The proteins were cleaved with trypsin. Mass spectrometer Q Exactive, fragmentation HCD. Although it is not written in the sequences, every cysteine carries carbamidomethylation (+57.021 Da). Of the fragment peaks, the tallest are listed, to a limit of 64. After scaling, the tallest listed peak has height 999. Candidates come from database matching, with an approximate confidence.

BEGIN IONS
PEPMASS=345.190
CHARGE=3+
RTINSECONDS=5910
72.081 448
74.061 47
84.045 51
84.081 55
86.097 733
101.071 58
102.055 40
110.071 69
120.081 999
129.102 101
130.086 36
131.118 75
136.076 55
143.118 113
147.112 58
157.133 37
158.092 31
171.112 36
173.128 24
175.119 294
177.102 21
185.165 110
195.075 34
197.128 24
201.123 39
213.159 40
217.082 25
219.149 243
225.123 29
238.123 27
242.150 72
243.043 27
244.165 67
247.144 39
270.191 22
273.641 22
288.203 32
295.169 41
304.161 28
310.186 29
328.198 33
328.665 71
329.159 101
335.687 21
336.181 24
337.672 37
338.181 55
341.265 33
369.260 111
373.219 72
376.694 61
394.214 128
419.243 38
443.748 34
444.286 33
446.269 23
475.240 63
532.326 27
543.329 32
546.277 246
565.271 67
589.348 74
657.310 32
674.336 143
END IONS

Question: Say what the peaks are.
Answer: 175.119 y1 +R | 338.181 y2 +Y | 475.240 y3 +H | 238.123 y3^2+ | 546.277 y4 +A | 273.641 y4^2+ | 674.336 y5 +Q | 337.672 y5^2+ | 394.214 y6^2+ +L | 443.748 y7^2+ +V | 247.144 b2 +FV | 158.092 y1-NH3 | 657.310 y5-NH3 | 329.159 y5-NH3^2+ | 219.149 a2 | 185.165 int(VL-CO) | 213.159 int(VL) | 242.150 int(LQ) | 72.081 immonium V | 84.045 immonium Q-NH3 | 86.097 immonium L/I | 101.071 immonium Q | 110.071 immonium H | 120.081 immonium F | 136.076 immonium Y

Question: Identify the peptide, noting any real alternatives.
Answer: FVLQAHYR (99%)

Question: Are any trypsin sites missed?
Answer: Missed cleavages: none.

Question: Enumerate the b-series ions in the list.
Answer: b2.

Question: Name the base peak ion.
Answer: It is immonium F at m/z 120.081: the immonium ion of phenylalanine.